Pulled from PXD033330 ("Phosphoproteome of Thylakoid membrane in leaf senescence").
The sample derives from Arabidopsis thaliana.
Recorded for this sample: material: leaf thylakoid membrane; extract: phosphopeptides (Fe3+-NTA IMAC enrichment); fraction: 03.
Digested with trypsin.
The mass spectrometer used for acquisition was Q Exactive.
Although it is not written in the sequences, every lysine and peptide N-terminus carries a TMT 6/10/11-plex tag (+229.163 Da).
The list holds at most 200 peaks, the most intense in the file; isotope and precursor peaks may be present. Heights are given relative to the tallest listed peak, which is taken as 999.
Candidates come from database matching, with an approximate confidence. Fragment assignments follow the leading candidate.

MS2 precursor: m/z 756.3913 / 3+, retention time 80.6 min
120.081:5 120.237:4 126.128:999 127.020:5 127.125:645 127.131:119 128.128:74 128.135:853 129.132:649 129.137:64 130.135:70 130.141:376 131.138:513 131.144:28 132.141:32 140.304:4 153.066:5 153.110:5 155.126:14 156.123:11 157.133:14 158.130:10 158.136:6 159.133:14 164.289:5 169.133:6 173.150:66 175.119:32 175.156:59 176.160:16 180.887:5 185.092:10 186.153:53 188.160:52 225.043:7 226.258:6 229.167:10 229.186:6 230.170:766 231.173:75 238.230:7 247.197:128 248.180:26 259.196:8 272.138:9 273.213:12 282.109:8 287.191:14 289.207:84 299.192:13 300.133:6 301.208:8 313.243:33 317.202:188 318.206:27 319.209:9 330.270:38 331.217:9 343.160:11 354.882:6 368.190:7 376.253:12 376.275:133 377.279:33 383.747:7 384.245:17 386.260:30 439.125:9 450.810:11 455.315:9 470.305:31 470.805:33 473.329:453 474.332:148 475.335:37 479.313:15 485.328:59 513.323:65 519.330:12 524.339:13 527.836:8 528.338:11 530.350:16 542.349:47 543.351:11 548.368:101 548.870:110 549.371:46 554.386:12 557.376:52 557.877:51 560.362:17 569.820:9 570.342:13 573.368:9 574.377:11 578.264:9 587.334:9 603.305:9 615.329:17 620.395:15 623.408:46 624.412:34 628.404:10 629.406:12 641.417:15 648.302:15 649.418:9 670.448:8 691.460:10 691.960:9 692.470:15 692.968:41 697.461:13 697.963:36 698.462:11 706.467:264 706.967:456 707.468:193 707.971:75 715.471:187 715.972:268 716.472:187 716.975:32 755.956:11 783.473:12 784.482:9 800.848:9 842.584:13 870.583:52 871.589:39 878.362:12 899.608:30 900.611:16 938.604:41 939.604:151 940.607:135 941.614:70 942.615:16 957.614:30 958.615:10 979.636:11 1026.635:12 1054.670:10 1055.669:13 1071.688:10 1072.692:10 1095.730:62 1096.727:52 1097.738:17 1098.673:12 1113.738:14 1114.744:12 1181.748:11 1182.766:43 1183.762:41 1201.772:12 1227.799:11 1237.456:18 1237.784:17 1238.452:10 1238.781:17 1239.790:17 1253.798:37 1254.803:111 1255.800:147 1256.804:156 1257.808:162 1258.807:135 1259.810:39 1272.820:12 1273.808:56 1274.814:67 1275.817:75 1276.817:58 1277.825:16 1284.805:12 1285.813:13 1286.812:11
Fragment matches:
  126.128 tag reporter
  128.135 tag reporter
  230.170 cleaved tag
  129.132 tag reporter
  127.125 tag reporter
  131.138 tag reporter
  473.329 y2
  130.141 tag reporter
  317.202 a1
  474.332 y2 M+1
  376.275 y1
  127.131 tag reporter
  231.173 cleaved tag M+1
  128.128 tag reporter
  130.135 tag reporter
  129.137 tag reporter
  475.335 y2 M+2
  377.279 y1 M+1
  132.141 tag reporter M+1
  131.144 tag reporter
  318.206 a1 M+1
  1237.456 b9
  648.302 b4
  878.362 b6
  574.377 y3
  1238.452 b9 M+1
  573.368 y6++
  455.315 y2-H2O
  319.209 a1 M+2
Best candidate: DTSDDDEDDVKTPK
ID confidence: 0.90
Elemental formula: C86[13C]12H158N19[15N]3O38 | Calculated monoisotopic mass: 2266.1421 Da | Precursor mass error: +4.4 ppm | Bonds covered: 7 of 13 | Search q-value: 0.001 | Observed mass: 2266.152 Da | Residues the ladder does not order: D1-D4, E7-D8, V10-K11